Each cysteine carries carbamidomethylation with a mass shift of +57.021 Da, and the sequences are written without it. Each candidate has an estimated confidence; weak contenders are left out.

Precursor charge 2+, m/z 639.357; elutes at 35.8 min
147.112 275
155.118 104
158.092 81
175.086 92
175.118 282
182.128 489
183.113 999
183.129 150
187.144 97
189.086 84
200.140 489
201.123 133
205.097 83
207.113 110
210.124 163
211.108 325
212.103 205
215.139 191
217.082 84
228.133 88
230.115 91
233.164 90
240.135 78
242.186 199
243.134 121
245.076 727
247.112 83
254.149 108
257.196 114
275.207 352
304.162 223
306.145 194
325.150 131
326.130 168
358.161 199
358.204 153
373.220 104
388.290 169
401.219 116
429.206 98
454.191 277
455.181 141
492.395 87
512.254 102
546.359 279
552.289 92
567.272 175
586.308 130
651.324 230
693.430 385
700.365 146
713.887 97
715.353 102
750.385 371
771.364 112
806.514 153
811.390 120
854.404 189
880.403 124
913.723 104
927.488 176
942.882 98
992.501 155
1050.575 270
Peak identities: 147.11 [y1], 275.21 [y2], 388.29 [y3], 546.36 [y5], 693.43 [y6], 806.51 [y7], 1050.58 [y9], 228.13 [b2], 257.20 [y2-H2O], 210.12 [b2-H2O], 211.11 [b2-NH3], 325.15 [b3-H2O], 326.13 [b3-NH3], 454.19 [b4-H2O], 455.18 [b4-NH3], 567.27 [b5-H2O], 771.36 [b7-H2O], 200.14 [a2], 306.15 [FGT internal], 358.16 [DEL internal]
Proposed peptides:
1. QVDELFGTLKK, probability 0.99
PTMs: none
Chemical formula: C58H96N14O18
Bonds covered: 7 of 10
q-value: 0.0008
From protein: proline--tRNA ligase (MMYC01_207173, A0A175VYC2)
Taxon: Madurella mycetomatis
Probably co-isolated: GLHAGTGGVIEVQNDLGGPK (3+, m/z 640.34): 358.20 [y4], 700.37 [y7], 750.39 [b9], 927.49 [y9]

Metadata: Biological source: Madurella mycetomatis. Sample details: strain: MM55; material: mycelia; treatment: iron limitation; time: 7 days; medium: iron-deplete yeast nitrogen base with glucose and glutamine, pH 6.5; extract: SDS lysate, FASP tryptic digest. Cleavage enzyme: trypsin. Recorded with HCD fragmentation (instrument: Q Exactive).